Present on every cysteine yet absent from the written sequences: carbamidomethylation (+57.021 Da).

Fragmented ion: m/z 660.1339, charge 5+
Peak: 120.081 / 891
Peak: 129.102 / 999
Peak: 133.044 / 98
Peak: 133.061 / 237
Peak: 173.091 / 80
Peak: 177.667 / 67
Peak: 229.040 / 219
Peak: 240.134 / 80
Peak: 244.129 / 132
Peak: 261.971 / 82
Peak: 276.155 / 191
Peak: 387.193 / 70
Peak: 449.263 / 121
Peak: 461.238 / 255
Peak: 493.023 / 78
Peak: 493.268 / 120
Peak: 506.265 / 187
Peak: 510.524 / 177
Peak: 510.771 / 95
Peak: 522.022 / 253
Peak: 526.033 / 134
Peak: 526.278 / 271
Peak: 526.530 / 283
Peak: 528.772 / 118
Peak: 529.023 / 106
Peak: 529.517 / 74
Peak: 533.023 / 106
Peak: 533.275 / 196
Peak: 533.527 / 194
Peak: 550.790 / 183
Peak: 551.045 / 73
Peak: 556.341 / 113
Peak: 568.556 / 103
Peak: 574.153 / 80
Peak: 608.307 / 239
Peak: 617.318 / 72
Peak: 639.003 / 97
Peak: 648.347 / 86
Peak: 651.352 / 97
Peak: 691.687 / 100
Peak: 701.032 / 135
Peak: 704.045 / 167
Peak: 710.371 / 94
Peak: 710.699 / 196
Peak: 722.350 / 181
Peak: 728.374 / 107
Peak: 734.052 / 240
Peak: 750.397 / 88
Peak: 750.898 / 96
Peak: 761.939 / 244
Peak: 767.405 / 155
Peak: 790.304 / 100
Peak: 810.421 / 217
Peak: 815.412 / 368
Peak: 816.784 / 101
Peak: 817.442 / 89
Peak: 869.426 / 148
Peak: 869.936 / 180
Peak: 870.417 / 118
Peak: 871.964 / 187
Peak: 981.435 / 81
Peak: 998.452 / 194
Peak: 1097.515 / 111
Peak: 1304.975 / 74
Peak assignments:
- 120.081: immonium F
- 461.238: y4+
- 734.052: b19+++
- 608.307: y5+
- 710.699: b18+++ isotope
- 998.452: y8+
- 276.155: y2+
- 722.350: y6+
- 869.426: y7+
- 449.263: b12+++
- 556.341: b10++
- 1097.515: y9+
- 133.044: immonium C(cam)
- 710.371: b18+++
- 981.435: y8-NH3+
- 240.134: b2-H2O+
- 387.193: y3-NH3+
Putative peptide: KEVLAGRPLFPHVLCHNCAVEFNFGQKE (fairly high, 90%)
Mods: only the fixed ones
Calculated monoisotopic mass: 3295.6383 Da
Explained intensity: 30%
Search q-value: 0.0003
Species: Homo sapiens
Neutral mass: 3295.633 Da
Residues whose order the peaks leave open: K1-F10, P11-H12, V13-C18, G25-Q26, K27-E28

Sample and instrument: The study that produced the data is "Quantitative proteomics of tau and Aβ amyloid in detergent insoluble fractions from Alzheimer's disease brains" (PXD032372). Material from Homo sapiens was analysed. Experimental condition: material: frontal cortex; clinical group: Alzheimer's disease. Peptides were generated by digestion with Lys-N. Instrument: Orbitrap Eclipse (fragmentation by HCD).